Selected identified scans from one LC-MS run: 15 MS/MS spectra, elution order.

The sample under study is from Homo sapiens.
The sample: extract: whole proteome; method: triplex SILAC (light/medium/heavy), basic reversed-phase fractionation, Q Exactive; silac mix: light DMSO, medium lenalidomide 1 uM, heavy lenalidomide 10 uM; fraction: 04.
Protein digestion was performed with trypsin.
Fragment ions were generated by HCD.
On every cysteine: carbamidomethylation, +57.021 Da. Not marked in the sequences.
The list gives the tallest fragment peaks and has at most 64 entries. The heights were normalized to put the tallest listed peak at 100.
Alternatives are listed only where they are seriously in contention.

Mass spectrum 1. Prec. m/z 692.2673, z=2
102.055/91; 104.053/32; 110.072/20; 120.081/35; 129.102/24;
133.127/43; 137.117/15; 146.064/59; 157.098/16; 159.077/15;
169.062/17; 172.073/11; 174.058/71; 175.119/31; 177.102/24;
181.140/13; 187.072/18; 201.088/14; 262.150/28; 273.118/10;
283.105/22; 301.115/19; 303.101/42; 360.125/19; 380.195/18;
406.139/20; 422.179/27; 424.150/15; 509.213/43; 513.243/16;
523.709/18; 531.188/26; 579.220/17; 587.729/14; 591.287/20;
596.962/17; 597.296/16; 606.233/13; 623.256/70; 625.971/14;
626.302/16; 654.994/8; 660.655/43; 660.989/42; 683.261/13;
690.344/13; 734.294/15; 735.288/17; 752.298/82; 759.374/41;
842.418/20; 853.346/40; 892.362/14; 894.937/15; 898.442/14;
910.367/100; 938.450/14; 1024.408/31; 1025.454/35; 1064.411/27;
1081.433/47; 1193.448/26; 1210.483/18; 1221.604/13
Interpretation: [Acetyl]-MEGNGTENSCSR
Estimated probability: 0.99
Peak identities: 102.055 = imm E, 104.053 = imm M, 146.064 = a1+, 159.077 = internal GT, 169.062 = internal EG-H2O, 172.073 = internal GN, 174.058 = b1+, 175.119 = y1+, 187.072 = internal EG, 262.150 = y2+, 273.118 = internal NGT, 283.105 = internal EGN-H2O, 301.115 = internal EGN, 303.101 = b2+, 360.125 = b3+, 422.179 = y3+, 509.213 = y4+, 531.188 = b5+, 606.233 = y5-NH3+, 623.256 = y5+, 683.261 = precursor-H2O++, 734.294 = y6-H2O+, 752.298 = y6+, 853.346 = y7+, 892.362 = y8-H2O+, 910.367 = y8+, 1024.408 = y9+, 1064.411 = y10-NH3+, 1081.433 = y10+, 1193.448 = y11-NH3+, 1210.483 = y11+

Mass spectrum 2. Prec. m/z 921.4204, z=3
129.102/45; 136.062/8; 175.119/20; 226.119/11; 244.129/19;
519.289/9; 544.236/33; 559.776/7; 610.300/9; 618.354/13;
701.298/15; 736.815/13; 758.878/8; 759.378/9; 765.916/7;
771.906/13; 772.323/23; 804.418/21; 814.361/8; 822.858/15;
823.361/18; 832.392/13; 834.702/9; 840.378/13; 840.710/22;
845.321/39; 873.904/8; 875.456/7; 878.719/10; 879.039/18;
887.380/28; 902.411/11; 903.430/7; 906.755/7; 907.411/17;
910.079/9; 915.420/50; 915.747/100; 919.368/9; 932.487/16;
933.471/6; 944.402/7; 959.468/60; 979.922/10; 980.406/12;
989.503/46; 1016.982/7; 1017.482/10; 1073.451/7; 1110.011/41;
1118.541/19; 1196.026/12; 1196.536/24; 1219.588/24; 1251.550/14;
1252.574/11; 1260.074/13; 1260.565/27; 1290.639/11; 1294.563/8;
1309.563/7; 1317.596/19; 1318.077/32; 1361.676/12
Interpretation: KDQGDGEDSRSPEAATEGGAGEVSKER
Estimated probability: 0.99
Peak identities: 175.119 = y1+, 226.119 = b2-H2O+, 244.129 = b2+, 519.289 = y4+, 544.236 = b5+, 559.776 = y11++, 610.300 = y12++, 618.354 = y5+, 701.298 = b13++, 736.815 = b14++, 772.323 = b15++, 804.418 = y7+, 822.858 = b16++, 823.361 = b16++ 13C, 840.378 = y25+++, 840.710 = y25+++ 13C, 845.321 = b8+, 875.456 = y8+, 878.719 = y26+++, 887.380 = b17++, 915.420 = precursor-H2O+++, 915.747 = precursor-NH3+++, 932.487 = y9+, 944.402 = b19++, 959.468 = y19++, 979.922 = b20++, 989.503 = y10+, 1016.982 = y20++, 1017.482 = y20++ 13C, 1110.011 = y22++, 1118.541 = y11+, 1196.026 = y24++, 1196.536 = y24++ 13C, 1219.588 = y12+, 1251.550 = y25-NH3++, 1260.074 = y25++, 1260.565 = y25++ 13C, 1290.639 = y13+, 1294.563 = b26++, 1317.596 = y26++, 1361.676 = y14+

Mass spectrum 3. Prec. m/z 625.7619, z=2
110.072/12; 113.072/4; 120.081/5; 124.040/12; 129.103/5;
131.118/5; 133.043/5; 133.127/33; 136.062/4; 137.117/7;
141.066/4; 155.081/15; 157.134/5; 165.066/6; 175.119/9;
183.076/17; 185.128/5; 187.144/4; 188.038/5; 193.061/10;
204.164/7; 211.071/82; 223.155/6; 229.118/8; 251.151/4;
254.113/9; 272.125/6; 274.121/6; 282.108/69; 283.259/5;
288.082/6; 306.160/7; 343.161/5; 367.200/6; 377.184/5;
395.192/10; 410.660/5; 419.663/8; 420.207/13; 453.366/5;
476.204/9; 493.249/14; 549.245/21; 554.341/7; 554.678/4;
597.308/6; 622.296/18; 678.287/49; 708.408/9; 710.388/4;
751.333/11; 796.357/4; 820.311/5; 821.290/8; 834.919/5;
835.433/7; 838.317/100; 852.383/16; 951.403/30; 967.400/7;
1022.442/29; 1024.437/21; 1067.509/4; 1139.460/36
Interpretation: [Acetyl]-EGALCEENMR
Estimated probability: 0.99
Peak identities: 133.043 = imm C(cam), 157.134 = internal AL-CO, 175.119 = y1+, 185.128 = internal AL, 211.071 = b2-H2O+, 272.125 = a3+, 274.121 = internal LC, 282.108 = b3-H2O+, 306.160 = y2+, 395.192 = b4-H2O+, 410.660 = y6-H2O++, 419.663 = y6++, 420.207 = y3+, 476.204 = y7++, 549.245 = y4+, 678.287 = y5+, 820.311 = y6-H2O+, 821.290 = y6-NH3+, 838.317 = y6+, 951.403 = y7+, 1022.442 = y8+

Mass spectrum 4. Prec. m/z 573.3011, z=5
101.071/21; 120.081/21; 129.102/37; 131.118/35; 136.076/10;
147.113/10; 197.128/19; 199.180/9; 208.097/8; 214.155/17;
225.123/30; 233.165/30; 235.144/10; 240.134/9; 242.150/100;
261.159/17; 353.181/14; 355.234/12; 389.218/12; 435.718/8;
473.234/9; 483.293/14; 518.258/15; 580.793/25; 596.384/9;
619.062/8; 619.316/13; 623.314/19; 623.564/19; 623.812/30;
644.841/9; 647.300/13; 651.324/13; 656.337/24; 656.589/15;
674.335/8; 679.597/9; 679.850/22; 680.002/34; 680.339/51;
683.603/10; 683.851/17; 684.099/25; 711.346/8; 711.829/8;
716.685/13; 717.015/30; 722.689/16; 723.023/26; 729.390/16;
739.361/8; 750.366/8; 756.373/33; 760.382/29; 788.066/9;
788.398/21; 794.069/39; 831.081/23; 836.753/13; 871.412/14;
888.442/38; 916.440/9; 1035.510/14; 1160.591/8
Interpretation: IQIQLTQSFEKEEKPSKDEAEKEK
Estimated probability: 0.90
Peak identities: 101.071 = imm Q, 120.081 = imm F, 129.102 = y1-H2O+, 147.113 = y1+, 214.155 = a2+, 225.123 = b2-NH3+, 242.150 = b2+, 355.234 = b3+, 483.293 = b4+, 580.793 = y10++, 644.841 = y11++, 680.002 = y17+++, 680.339 = y17+++ 13C, 722.689 = y18+++, 723.023 = y18+++ 13C, 756.373 = y19+++, 794.069 = y20+++, 836.753 = y21+++

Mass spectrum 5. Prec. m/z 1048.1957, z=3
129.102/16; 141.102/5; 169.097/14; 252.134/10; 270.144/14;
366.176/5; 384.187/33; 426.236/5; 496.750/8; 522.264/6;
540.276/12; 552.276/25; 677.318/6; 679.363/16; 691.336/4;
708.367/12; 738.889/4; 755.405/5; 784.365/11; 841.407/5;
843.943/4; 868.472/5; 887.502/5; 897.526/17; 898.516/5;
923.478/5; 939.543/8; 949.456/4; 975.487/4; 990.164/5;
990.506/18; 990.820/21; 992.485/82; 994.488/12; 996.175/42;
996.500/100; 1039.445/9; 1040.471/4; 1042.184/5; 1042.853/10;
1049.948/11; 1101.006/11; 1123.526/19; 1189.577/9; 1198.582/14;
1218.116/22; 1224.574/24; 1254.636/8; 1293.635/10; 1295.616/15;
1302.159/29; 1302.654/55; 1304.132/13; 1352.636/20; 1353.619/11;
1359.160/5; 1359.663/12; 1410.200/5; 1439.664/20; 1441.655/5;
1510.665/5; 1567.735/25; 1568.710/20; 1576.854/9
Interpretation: GVPATNPAPGKGTGSGLIGASGATMPTDTSKSEK
Estimated probability: 0.90
Peak identities: 129.102 = a2+, 252.134 = internal PAT-H2O, 270.144 = internal PAT, 384.187 = internal PATN, 426.236 = b5+, 496.750 = y9++, 522.264 = b6-H2O+, 540.276 = b6+, 552.276 = internal PATNPA, 679.363 = y6+, 691.336 = b8-NH3+, 708.367 = b8+, 784.365 = y16++, 843.943 = b20-NH3++, 992.485 = y9+, 1042.184 = precursor-H2O+++, 1123.526 = y10+, 1218.116 = y26++, 1224.574 = y11+, 1293.635 = y28-NH3++, 1295.616 = y12+, 1302.159 = y28++, 1302.654 = y28++ 13C, 1352.636 = y13+, 1359.160 = y29++, 1359.663 = y29++ 13C, 1439.664 = y14+, 1567.735 = y16+

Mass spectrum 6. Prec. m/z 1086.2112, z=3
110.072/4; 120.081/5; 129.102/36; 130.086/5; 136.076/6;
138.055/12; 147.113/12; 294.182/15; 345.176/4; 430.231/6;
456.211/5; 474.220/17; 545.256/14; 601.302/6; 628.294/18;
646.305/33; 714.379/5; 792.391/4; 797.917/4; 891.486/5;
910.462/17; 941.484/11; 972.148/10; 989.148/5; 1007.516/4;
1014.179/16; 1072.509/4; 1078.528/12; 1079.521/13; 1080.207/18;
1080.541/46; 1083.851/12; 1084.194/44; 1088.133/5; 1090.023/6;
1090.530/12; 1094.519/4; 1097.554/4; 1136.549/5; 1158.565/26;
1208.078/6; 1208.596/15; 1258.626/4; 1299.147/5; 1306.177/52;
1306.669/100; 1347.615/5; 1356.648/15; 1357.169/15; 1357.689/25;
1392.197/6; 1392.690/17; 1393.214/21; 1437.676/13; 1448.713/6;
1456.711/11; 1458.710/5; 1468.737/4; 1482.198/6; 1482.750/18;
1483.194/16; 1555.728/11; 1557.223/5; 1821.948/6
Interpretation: SEKEATPVVHETEPESGSQPRPAVLSGYFK
Estimated probability: 0.90
Peak identities: 110.072 = imm H, 120.081 = imm F, 129.102 = y1-H2O+, 130.086 = y1-NH3+, 136.076 = imm Y, 147.113 = y1+, 294.182 = y2+, 345.176 = b3+, 430.231 = internal KEAT, 456.211 = b4-H2O+, 474.220 = b4+, 545.256 = b5+, 601.302 = y5+, 628.294 = b6-H2O+, 646.305 = b6+, 714.379 = y6+, 910.462 = y17++, 941.484 = b9+, 1014.179 = y28+++, 1080.207 = precursor-H2O+++, 1080.541 = precursor-NH3+++, 1090.023 = y20++, 1090.530 = y20++ 13C, 1158.565 = y21++, 1208.078 = y22++, 1306.177 = y24++, 1306.669 = y24++ 13C, 1392.197 = y26++, 1392.690 = y26++ 13C, 1437.676 = b13+, 1456.711 = y27++, 1482.198 = b28++, 1555.728 = b29++

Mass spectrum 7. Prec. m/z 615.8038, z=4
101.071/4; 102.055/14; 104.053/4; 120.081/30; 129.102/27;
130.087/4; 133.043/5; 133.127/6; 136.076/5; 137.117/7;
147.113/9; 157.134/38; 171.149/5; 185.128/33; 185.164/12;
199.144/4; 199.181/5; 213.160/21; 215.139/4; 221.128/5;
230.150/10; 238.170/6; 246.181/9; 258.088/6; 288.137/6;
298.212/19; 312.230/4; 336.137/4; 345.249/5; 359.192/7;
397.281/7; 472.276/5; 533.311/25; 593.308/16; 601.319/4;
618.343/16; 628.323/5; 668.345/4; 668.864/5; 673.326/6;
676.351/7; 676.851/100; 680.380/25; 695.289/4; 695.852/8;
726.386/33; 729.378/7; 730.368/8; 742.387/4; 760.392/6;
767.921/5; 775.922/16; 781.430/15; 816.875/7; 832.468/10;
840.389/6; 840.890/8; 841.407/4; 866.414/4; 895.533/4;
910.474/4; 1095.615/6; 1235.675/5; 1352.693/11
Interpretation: TKEIEQVYRQDCETFGMVVK
Estimated probability: 0.99
Peak identities: 101.071 = imm Q, 102.055 = imm E, 104.053 = imm M, 120.081 = imm F, 129.102 = y1-H2O+, 130.087 = y1-NH3+, 133.043 = imm C(cam), 136.076 = imm Y, 147.113 = y1+, 230.150 = b2+, 246.181 = y2+, 288.137 = internal GMV, 336.137 = internal FGM, 345.249 = y3+, 359.192 = b3+, 472.276 = b4+, 533.311 = y5+, 601.319 = b5+, 680.380 = y6+, 695.852 = b11++, 729.378 = b6+, 781.430 = y7+, 816.875 = y13++, 840.389 = b13++, 840.890 = b13++ 13C, 866.414 = y14++, 910.474 = y8+

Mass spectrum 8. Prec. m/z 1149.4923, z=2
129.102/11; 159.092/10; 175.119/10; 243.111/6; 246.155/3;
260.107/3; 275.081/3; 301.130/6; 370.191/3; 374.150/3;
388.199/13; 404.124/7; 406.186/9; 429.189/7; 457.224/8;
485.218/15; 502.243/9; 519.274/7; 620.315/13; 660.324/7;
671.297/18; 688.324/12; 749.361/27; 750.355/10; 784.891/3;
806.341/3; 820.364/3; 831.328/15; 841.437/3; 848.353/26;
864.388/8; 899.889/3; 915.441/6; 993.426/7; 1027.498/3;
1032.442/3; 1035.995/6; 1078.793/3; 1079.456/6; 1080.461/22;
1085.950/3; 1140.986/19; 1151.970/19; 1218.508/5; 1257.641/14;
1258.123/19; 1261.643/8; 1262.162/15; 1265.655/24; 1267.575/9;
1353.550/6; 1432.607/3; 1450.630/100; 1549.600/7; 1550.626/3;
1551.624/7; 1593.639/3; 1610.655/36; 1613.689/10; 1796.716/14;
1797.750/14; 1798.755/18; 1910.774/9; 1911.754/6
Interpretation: KMQNWCPSWSEDETLCAR
Estimated probability: 0.99
Peak identities: 159.092 = imm W, 175.119 = y1+, 243.111 = internal QN, 246.155 = y2+, 260.107 = internal MQ, 301.130 = internal NW, 370.191 = b3-H2O+, 374.150 = internal MQN, 388.199 = b3+, 406.186 = y3+, 429.189 = internal QNW, 485.218 = b4-NH3+, 502.243 = b4+, 519.274 = y4+, 620.315 = y5+, 660.324 = a5+, 671.297 = b5-NH3+, 688.324 = b5+, 749.361 = y6+, 820.364 = a6+, 831.328 = b6-NH3+, 848.353 = b6+, 864.388 = y7+, 993.426 = y8+, 1032.442 = b8+, 1080.461 = y9+, 1140.986 = precursor-NH3++, 1218.508 = b9+, 1432.607 = y12-H2O+, 1450.630 = y12+, 1549.600 = b12+, 1593.639 = y13-NH3+, 1610.655 = y13+, 1796.716 = y14+, 1910.774 = y15+

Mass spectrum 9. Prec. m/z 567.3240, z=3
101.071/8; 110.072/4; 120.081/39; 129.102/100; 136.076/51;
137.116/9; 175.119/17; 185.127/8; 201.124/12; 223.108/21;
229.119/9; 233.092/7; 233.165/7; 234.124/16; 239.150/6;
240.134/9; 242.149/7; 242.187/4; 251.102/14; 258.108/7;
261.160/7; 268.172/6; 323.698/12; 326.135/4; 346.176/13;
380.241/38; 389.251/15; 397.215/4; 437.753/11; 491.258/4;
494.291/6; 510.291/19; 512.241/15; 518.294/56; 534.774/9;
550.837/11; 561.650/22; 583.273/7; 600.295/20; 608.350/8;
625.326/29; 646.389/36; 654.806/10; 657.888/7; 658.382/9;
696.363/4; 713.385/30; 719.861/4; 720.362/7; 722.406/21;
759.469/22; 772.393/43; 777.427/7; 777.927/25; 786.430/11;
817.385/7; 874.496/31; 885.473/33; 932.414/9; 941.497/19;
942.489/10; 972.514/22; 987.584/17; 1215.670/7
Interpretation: KQEVDILDLKETLR
Estimated probability: 0.99
Peak identities: 101.071 = imm Q, 120.081 = b2-H2O++, 175.119 = y1+, 201.124 = internal EV-CO, 229.119 = internal EV, 239.150 = b2-H2O+, 240.134 = b2-NH3+, 242.187 = internal LK, 258.108 = internal QE, 323.698 = y5++, 380.241 = y6++, 389.251 = y3+, 437.753 = y7++, 494.291 = y8++, 518.294 = y4+, 550.837 = y9++, 561.650 = precursor-NH3+++, 583.273 = b5-NH3+, 600.295 = b5+, 608.350 = y10++, 646.389 = y5+, 657.888 = y11++, 696.363 = b6-NH3+, 713.385 = b6+, 722.406 = y12++, 759.469 = y6+, 777.427 = y13-H2O++, 777.927 = y13-NH3++, 786.430 = y13++, 874.496 = y7+, 941.497 = b8+, 987.584 = y8+

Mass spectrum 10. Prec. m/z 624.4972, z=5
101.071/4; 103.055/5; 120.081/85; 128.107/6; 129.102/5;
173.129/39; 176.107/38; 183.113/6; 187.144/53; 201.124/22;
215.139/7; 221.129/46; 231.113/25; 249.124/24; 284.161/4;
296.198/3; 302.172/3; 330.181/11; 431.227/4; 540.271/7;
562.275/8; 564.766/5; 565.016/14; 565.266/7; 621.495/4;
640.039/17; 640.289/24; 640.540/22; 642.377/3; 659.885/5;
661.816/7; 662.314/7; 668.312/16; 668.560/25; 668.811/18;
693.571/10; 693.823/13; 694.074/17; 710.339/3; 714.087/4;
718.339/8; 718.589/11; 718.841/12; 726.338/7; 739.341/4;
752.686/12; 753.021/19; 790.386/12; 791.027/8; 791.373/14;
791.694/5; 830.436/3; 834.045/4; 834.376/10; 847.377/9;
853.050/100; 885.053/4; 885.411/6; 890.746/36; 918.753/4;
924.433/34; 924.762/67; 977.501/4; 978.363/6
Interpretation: FTVTIGEDEREFDKENEVFRDWNSR
Estimated probability: 0.90
Peak identities: 120.081 = imm F, 173.129 = internal TV-CO, 183.113 = internal TV-H2O, 187.144 = internal TI-CO, 201.124 = internal TV, 215.139 = internal TI, 221.129 = a2+, 231.113 = b2-H2O+, 249.124 = b2+, 284.161 = internal TVT-H2O, 302.172 = internal TVT, 330.181 = b3-H2O+, 431.227 = b4-H2O+, 540.271 = y8++, 562.275 = y4+, 661.816 = y10++, 662.314 = y10++ 13C, 726.338 = y11++, 752.686 = y17+++, 753.021 = y17+++ 13C, 790.386 = y12++, 791.027 = y18+++, 834.045 = y19+++, 834.376 = y19+++ 13C, 890.746 = y21+++, 924.433 = y22+++, 924.762 = y22+++ 13C

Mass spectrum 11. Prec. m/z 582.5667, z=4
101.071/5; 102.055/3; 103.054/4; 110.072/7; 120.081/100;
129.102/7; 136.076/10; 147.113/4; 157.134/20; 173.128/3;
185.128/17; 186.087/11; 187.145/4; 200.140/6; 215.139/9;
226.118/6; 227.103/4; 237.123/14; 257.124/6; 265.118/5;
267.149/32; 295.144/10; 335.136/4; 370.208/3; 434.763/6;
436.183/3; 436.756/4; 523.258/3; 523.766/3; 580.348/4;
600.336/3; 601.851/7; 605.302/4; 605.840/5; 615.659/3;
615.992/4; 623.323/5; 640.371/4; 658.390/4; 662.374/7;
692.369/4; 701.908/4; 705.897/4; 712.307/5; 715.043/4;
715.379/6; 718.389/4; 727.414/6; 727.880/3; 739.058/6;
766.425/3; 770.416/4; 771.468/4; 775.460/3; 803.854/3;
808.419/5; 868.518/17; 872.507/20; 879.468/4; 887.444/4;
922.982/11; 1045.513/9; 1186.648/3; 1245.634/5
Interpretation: LAANISGDKLVSLGTCFGKFTK
Estimated probability: 0.90
Peak identities: 120.081 = imm F, 129.102 = y1-H2O+, 147.113 = y1+, 157.134 = a2+, 185.128 = b2+, 257.124 = internal AAN, 370.208 = b4+, 523.258 = y9++, 580.348 = y5+, 615.659 = y17+++, 615.992 = y17+++ 13C, 623.323 = y11++, 715.043 = y20+++, 715.379 = y20+++ 13C, 727.414 = y6+, 879.468 = y16++, 887.444 = y7+, 922.982 = y17++, 1045.513 = y9+, 1245.634 = y11+

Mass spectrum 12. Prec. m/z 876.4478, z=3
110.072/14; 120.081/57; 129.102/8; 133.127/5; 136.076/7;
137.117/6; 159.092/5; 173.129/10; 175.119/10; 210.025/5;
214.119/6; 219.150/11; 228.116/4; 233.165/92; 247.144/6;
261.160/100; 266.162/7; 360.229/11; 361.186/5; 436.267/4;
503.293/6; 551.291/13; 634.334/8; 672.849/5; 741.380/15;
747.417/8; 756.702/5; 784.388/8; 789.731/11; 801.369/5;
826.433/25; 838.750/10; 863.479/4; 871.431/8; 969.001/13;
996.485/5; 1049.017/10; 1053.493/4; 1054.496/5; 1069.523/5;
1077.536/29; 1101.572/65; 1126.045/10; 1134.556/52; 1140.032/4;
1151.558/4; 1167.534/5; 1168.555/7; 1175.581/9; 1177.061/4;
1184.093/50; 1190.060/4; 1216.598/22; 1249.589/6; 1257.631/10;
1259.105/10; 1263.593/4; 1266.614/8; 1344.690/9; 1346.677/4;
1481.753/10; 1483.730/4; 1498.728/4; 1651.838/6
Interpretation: IFVNGCWVGIHKDPEQLMNTLR
Estimated probability: 0.99
Peak identities: 110.072 = imm H, 120.081 = imm F, 159.092 = imm W, 175.119 = y1+, 214.119 = internal VN, 219.150 = internal FV-CO, 233.165 = a2+, 247.144 = internal FV, 261.160 = b2+, 266.162 = internal HK, 360.229 = b3+, 361.186 = internal FVN, 436.267 = internal GIHK, 503.293 = y4+, 551.291 = y9++, 634.334 = y5+, 672.849 = y11++, 741.380 = y12++, 747.417 = y6+, 756.702 = y19+++, 789.731 = y20+++, 826.433 = y14++, 838.750 = y21+++, 969.001 = y16++, 1049.017 = y17++, 1077.536 = y18++, 1101.572 = y9+, 1126.045 = y19-NH3++, 1134.556 = y19++, 1175.581 = y20-NH3++, 1184.093 = y20++, 1216.598 = y10+, 1257.631 = y21++, 1266.614 = b11-NH3+, 1344.690 = y11+, 1481.753 = y12+

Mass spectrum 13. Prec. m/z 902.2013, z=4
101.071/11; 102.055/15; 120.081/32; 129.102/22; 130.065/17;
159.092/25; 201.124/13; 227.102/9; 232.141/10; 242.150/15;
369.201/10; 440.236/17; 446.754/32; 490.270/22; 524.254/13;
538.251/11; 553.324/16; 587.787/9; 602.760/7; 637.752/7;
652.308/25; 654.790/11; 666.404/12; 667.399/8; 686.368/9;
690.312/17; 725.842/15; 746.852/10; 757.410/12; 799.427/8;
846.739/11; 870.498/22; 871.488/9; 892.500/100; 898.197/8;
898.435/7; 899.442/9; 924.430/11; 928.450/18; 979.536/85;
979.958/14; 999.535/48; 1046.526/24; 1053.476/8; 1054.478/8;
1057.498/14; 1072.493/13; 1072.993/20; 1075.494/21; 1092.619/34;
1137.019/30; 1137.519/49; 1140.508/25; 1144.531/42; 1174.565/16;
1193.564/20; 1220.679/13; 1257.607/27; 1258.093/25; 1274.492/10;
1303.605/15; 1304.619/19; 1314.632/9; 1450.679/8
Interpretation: KLESLDALEPEEKAEDCWELQISPELLAHGR
Estimated probability: 0.99
Peak identities: 101.071 = imm Q, 102.055 = imm E, 159.092 = imm W, 201.124 = internal SL, 227.102 = internal EP, 232.141 = y2+, 242.150 = internal LQ, 369.201 = y3+, 440.236 = y4+, 446.754 = y8++, 490.270 = y9++, 553.324 = y5+, 666.404 = y6+, 686.368 = b6+, 757.410 = b7+, 870.498 = b8+, 892.500 = y8+, 899.442 = b16++, 979.536 = y9+, 999.535 = b9+, 1072.493 = b18++, 1072.993 = b18++ 13C, 1092.619 = y10+, 1137.019 = b19++, 1137.519 = b19++ 13C, 1193.564 = b20++, 1220.679 = y11+

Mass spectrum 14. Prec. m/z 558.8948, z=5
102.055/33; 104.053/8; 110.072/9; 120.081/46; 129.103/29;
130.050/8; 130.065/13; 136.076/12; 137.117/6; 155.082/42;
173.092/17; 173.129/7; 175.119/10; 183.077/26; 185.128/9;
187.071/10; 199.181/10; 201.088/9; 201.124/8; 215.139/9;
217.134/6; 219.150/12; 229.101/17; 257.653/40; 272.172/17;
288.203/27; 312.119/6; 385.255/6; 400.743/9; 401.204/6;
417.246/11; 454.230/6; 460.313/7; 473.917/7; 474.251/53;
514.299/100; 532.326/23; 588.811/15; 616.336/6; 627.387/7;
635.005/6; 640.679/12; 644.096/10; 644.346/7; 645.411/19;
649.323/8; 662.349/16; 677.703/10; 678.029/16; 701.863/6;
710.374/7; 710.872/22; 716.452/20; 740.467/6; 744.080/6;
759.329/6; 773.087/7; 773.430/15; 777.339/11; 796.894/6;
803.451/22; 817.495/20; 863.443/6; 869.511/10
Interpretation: EAEGSSAEYKKEIEELKELLPEIR
Estimated probability: 0.90
Peak identities: 102.055 = a1+, 136.076 = imm Y, 173.092 = a2+, 175.119 = y1+, 183.077 = b2-H2O+, 201.088 = b2+, 257.653 = y4++, 288.203 = y2+, 312.119 = b3-H2O+, 417.246 = y3+, 514.299 = y4+, 627.387 = y5+, 740.467 = y6+, 744.080 = y18+++, 773.087 = y19+++, 869.511 = y7+

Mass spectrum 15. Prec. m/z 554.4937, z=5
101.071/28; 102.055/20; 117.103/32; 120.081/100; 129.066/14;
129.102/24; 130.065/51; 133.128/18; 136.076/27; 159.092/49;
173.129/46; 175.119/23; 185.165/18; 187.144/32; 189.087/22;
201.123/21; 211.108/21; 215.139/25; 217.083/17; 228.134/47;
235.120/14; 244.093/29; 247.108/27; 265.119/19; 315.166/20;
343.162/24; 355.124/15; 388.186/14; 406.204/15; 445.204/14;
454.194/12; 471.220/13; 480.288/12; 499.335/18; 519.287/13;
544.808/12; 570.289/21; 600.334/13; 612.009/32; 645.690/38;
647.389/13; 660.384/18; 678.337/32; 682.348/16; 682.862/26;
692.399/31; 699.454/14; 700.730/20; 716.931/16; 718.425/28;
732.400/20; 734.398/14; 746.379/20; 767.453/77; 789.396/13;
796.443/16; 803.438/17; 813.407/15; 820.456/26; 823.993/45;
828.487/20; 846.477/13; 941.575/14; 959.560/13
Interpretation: EYLGANWTLEKVFEELQATDKKR
Estimated probability: 0.99
Peak identities: 101.071 = imm Q, 102.055 = a1+, 120.081 = imm F, 136.076 = imm Y, 159.092 = imm W, 175.119 = y1+, 265.119 = a2+, 388.186 = b3-H2O+, 406.204 = b3+, 445.204 = b4-H2O+, 480.288 = y8++, 544.808 = y9++, 600.334 = y10-H2O++, 612.009 = y15+++, 645.690 = y16+++, 647.389 = y5+, 682.862 = y11++, 718.425 = y6+, 732.400 = y12++, 796.443 = y13++, 846.477 = y7+, 959.560 = y8+